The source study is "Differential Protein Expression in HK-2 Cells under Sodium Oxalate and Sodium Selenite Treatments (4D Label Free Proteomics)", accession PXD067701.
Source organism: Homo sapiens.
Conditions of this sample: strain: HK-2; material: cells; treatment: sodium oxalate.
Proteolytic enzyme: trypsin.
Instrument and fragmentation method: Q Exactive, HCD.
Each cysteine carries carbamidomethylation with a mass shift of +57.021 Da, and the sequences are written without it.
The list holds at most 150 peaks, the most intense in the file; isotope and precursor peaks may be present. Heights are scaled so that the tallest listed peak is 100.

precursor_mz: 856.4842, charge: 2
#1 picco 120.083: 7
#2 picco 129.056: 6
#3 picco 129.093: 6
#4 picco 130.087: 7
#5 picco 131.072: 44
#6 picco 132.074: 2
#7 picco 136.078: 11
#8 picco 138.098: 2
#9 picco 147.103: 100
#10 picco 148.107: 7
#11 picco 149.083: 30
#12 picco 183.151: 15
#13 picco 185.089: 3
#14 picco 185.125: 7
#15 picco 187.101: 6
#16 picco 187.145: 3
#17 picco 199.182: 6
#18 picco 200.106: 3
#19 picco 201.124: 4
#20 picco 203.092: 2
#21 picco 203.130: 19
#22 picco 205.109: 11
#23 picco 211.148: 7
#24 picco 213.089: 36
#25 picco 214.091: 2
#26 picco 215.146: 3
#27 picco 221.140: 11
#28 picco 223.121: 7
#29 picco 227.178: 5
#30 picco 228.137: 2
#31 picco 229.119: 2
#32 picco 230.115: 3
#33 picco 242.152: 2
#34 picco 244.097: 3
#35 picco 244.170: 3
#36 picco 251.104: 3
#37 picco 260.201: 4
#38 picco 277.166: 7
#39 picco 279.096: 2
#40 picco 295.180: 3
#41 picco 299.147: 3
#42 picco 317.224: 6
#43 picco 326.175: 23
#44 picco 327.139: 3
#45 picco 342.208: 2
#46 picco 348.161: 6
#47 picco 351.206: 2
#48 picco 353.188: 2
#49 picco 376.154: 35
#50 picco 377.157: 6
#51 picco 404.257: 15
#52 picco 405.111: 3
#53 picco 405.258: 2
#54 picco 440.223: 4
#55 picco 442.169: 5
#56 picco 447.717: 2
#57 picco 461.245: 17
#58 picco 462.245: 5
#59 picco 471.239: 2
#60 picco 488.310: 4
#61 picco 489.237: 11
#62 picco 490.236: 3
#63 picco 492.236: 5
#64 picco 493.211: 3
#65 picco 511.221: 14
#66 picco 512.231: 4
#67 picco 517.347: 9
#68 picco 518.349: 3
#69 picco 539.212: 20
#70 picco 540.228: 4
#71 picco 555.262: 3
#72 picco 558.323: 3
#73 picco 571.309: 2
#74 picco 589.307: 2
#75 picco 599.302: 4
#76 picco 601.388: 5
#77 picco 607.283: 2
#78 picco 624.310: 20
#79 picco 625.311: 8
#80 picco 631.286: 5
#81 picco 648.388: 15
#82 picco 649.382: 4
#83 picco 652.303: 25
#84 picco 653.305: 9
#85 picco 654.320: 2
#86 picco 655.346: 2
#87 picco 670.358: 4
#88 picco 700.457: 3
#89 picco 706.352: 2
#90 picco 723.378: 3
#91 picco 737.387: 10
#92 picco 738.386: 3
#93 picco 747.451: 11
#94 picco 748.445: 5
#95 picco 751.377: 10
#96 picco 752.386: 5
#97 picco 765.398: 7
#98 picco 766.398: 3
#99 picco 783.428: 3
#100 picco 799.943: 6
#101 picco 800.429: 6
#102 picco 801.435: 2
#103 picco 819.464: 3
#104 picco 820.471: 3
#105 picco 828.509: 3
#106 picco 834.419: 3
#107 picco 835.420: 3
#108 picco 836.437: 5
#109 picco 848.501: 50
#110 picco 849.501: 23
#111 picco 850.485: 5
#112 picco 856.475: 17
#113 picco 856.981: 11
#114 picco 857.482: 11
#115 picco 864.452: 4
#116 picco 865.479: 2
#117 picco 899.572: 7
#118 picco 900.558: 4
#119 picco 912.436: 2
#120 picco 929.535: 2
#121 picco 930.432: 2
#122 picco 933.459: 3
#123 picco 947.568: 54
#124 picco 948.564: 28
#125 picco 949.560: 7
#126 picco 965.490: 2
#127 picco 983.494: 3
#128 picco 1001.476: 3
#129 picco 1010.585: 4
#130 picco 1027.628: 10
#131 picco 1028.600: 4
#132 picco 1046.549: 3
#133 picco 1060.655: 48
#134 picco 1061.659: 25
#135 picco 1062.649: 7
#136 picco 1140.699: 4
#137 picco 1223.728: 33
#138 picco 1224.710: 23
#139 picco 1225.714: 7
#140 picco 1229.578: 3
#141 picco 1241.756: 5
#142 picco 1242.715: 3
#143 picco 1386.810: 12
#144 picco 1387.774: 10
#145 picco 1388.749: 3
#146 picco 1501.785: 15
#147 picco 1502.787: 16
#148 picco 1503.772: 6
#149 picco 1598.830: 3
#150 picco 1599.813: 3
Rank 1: LPDYYLVTVMLSGIK [very high]
Mods: none; Mass error: +15.9 ppm; Intensity explained: 50%; Backbone bonds with an ion: 13 of 14; Source protein: Staphylococcal nuclease domain-containing protein 1 (SND1, Q7KZF4); Protein's organism: Homo sapiens; Observed mass: 1710.954 Da; Order not shown by the fragments: I14-K15
Peak identities:
y9	947.57
y8	848.50
y10	1060.66
int. PDY	376.15
y11	1223.73
y9 M+1	948.56
b5	652.30
y10 M+1	1061.66
y8 M+1	849.50
b3	326.18
a5	624.31
a4	461.25
precursor^2+	856.48
y13 M+1	1502.79
y4	404.26
a2	183.15
y13	1501.79
y6	648.39
y12	1386.81
y7	747.45
precursor^2+ M+2	857.48
precursor^2+ M+1	856.98
imm. Y	136.08
b4	489.24
int. PDYYLV	751.38
b5 M+1	653.31
y5	517.35
a5 M+1	625.31
b2	211.15
y9 M+2	949.56
b6	765.40
y1-17	130.09
int. PDY M+1	377.16
y3	317.22
y14^2+	799.94
a4 M+1	462.25
int. PDYYLV M+1	752.39
int. DYY	442.17
b7	864.45
int. YYL	440.22
y2	260.20
b4 M+1	490.24
b9-18	1046.55
y14	1598.83
y5 M+1	518.35
b6 M+1	766.40
y4 M+1	405.26
b8	965.49